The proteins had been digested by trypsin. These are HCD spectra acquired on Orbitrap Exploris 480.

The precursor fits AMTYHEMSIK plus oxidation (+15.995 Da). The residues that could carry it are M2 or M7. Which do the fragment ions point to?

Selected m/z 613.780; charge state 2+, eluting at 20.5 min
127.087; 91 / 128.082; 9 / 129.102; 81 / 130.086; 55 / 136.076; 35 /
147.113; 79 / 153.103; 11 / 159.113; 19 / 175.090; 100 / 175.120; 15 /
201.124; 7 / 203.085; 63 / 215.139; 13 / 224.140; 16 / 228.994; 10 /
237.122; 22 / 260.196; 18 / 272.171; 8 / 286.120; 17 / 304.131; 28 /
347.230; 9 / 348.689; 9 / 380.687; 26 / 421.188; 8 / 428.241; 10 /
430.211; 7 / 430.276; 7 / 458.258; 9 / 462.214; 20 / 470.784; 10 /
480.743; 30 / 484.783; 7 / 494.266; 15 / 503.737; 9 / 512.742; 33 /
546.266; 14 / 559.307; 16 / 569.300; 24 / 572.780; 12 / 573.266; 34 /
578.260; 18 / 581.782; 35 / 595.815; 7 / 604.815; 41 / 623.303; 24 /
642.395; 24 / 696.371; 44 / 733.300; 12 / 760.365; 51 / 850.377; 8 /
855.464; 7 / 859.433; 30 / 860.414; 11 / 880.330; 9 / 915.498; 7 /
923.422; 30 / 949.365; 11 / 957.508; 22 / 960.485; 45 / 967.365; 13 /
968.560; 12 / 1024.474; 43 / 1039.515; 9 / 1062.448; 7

Agreement with b(2) at 203.085, y(6) at 760.365 and y(8) at 1024.474 is found for M7 but not for M2. Position of the modification: M7. Written out: AMTYHEM[+15.9949]SIK.

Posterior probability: 0.99
Matched peaks: y(1)-H2O 129.10, y(1)-NH3 130.09, imm. Y 136.08, y(1) 147.11, a(2) 175.09, SI internal 201.12, b(2) 203.09, y(2) 260.20, b(3)-H2O 286.12, b(3) 304.13, y(3) 347.23, y(6)-CH4SO++ 348.69, y(6)++ 380.69, y(7)++ 462.21, y(8)-CH4SO++ 480.74, y(4) 494.27, y(8)-H2O++ 503.74, y(8)++ 512.74, y(9)-CH4SO++ 546.27, y(5)-CH4SO 559.31, y(9)++ 578.26, p-CH4SO++ 581.78, y(5) 623.30, y(6)-CH4SO 696.37, b(6) 733.30, y(6) 760.37, y(7)-CH4SO 859.43, b(7) 880.33, y(7) 923.42, b(8)-H2O 949.37, b(8) 967.37, y(8) 1024.47, b(9)-H2O 1062.45